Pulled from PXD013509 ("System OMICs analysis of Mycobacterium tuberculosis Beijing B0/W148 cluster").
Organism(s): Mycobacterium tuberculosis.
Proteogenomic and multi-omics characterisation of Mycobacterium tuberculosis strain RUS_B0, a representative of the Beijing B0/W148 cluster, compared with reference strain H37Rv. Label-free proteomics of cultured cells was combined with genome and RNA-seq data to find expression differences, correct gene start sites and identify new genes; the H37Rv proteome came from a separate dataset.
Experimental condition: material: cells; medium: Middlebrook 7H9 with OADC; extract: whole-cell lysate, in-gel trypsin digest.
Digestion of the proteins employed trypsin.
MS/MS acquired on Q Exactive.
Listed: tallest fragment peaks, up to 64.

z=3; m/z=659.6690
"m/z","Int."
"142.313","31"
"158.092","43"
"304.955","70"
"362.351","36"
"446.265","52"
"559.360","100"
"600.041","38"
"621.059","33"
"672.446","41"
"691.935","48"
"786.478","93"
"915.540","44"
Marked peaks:
446.265 → y4
559.360 → y5 +I
672.446 → y6 +L
786.478 → y7 +N
915.540 → y8 +E
158.092 → y1-NH3
Putative peptide: EFDETVNNLENLITGLR (confidence 0.90)
Calculated mass: 1975.9851 Da
Matched intensity: 59%